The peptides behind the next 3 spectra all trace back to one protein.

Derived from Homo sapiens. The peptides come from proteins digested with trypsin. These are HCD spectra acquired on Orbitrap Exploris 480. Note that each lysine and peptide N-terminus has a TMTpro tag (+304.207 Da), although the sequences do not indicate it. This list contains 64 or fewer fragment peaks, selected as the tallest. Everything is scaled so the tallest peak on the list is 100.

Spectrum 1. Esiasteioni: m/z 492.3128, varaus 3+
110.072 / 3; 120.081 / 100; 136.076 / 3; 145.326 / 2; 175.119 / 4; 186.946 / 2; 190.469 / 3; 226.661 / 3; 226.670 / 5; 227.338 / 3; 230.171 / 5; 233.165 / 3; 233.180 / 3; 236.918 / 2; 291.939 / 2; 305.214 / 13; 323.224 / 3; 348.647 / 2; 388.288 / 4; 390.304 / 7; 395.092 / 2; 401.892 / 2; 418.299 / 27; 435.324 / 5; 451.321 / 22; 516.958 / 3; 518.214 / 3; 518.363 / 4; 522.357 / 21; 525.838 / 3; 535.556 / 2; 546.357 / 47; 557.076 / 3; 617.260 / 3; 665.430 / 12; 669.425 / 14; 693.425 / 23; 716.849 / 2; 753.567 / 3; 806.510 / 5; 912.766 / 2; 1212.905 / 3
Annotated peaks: 120.08 imm. F; 546.36 b2; 418.30 b1; 693.43 b3; 451.32 y1; 522.36 y2; 669.43 y3; 305.21 cleaved tag; 665.43 a3; 390.30 a1; 806.51 b4; 518.36 a2
Best hit: LQFLFAK
Est. probability: 0.99

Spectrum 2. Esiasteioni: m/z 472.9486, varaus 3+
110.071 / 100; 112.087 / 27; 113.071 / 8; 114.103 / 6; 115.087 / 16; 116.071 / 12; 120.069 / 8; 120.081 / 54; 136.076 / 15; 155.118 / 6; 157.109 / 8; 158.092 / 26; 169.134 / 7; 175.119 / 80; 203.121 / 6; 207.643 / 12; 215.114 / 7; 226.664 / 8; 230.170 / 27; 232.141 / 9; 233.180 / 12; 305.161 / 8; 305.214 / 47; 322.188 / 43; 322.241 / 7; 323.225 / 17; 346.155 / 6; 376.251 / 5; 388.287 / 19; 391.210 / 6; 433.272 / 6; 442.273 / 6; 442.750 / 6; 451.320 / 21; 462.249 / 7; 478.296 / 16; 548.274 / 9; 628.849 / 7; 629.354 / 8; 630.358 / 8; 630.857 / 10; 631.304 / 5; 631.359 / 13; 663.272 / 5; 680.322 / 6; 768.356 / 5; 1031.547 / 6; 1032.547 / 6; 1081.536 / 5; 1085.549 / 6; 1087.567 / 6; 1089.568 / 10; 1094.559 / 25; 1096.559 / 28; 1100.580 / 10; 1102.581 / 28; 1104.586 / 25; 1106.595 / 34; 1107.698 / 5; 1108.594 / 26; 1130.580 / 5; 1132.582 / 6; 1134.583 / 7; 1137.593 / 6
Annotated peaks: 175.12 y1; 305.21 cleaved tag; 112.09 imm. R-17; 158.09 y1-17; 478.30 b3^2+; 232.14 y2; 157.11 y1-18; 215.11 y2-17; 462.25 y4; 680.32 y6; 346.16 y3-17
Best hit: KMSVMGR
Est. probability: 0.98

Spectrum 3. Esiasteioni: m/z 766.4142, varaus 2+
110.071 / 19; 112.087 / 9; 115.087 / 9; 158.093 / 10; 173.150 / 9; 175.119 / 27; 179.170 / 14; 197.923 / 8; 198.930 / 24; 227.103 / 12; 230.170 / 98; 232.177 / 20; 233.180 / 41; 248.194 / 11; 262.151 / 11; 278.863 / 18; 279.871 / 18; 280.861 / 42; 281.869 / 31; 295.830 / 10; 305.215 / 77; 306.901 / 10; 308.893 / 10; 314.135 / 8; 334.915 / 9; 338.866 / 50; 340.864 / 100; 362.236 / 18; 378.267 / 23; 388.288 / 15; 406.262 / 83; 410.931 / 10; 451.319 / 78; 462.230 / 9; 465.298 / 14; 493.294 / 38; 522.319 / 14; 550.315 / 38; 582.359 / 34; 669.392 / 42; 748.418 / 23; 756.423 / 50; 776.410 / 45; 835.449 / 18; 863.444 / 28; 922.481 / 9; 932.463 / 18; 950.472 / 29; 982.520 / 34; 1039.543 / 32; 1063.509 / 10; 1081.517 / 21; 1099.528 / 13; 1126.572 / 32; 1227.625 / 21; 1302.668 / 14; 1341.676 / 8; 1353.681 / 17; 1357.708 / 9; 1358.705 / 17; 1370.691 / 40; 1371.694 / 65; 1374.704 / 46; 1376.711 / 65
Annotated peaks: 406.26 b1; 451.32 y1; 305.22 cleaved tag; 756.42 y4; 776.41 b5; 669.39 y3; 493.29 b2; 550.32 b3; 582.36 y2; 982.52 y6; 1039.54 y7; 1126.57 y8; 950.47 b7; 863.44 b6; 748.42 a5; 378.27 a1; 1081.52 b8; 835.45 a6; 932.46 b7-18; 522.32 a3; 465.30 a2; 1063.51 b8-18; 922.48 a7; 314.14 int. PES
Best hit: TSGPESSMK
Est. probability: 0.99

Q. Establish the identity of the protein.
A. Pogo transposable element with ZNF domain (POGZ, Q7Z3K3).

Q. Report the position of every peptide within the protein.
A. TSGPESSMK (351-359), LQFLFAK (654-660), KMSVMGR (744-750).

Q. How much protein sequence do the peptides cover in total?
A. 23 of 1410 residues, which is 2%.